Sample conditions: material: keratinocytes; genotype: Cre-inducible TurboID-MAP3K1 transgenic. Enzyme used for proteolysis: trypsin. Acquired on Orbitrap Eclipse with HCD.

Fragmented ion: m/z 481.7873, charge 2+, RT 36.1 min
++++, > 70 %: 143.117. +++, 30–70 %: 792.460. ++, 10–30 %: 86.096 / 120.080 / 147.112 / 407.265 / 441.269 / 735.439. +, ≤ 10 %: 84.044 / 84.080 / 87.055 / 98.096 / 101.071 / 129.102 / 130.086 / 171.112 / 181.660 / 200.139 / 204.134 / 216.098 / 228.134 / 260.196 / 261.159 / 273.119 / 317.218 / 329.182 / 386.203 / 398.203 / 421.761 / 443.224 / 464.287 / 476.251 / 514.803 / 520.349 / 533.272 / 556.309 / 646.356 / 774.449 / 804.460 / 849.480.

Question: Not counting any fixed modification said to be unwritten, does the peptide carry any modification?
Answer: Modified: yes (carbamidomethylation on the N-terminus).

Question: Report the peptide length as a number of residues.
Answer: Number of residues: 8.

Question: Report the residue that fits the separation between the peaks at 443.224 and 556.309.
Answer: That is a gap of 113.085, so it matches leucine or isoleucine (L/I) (residue mass 113.084).

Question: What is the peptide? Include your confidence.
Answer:
1. (+57.02)-LGSQIFIK - probable

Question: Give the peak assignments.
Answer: immonium Q-NH3 (84.04) | immonium K-NH3 (84.08) | immonium L/I (86.10) | immonium Q (101.07) | immonium F (120.08) | y1-H2O (129.10) | y1-NH3 (130.09) | a1 (143.12) | y1 (147.11) | b1 (171.11) | a2 (200.14) | internal-SQ (216.10) | b2 (228.13) | y2 (260.20) | internal-IF (261.16) | internal-GSQ (273.12) | internal-SQI (329.18) | internal-GSQI (386.20) | y3 (407.27) | b4 (443.22) | internal-SQIF (476.25) | y4 (520.35) | b5 (556.31) | y6 (735.44) | y7-H2O (774.45) | y7 (792.46)

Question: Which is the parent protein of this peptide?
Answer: Tight junction protein 2 (Tjp2, Q9Z0U1), residues 303 to 310 (not unique: other genes encoding it, 1).

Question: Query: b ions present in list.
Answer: b1, b2, b4 and b5.